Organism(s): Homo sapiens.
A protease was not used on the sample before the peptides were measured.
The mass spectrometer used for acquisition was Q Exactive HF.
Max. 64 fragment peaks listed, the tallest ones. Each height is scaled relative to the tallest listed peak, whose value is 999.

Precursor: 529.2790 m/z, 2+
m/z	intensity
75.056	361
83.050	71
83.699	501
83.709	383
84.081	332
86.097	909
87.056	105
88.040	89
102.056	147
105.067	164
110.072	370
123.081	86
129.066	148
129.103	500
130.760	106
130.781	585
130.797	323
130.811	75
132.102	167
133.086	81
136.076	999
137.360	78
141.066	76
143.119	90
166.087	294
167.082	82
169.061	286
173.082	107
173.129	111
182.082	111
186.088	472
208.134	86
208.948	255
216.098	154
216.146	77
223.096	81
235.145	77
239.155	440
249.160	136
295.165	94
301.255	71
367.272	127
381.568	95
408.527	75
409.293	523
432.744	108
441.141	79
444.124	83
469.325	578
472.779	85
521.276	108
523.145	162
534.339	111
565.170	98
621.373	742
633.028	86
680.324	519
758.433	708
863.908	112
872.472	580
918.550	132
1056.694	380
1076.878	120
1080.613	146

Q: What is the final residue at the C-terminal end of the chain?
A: Phenylalanine [F].

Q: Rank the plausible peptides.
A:
1. GQNHSRIVF (99%)

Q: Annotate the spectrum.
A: 86.097 L/I immonium | 87.056 N immonium | 110.072 H immonium | 166.087 y1+ | 169.061 b2-NH3+ | 186.088 b2+ | 534.339 y4+ | 621.373 y5+ | 680.324 b6+ | 758.433 y6+ | 872.472 y7+

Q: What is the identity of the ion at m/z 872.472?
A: The peak at m/z 872.472 belongs to y7+, i.e. the last 7 residues (NHSRIVF), charge 1+.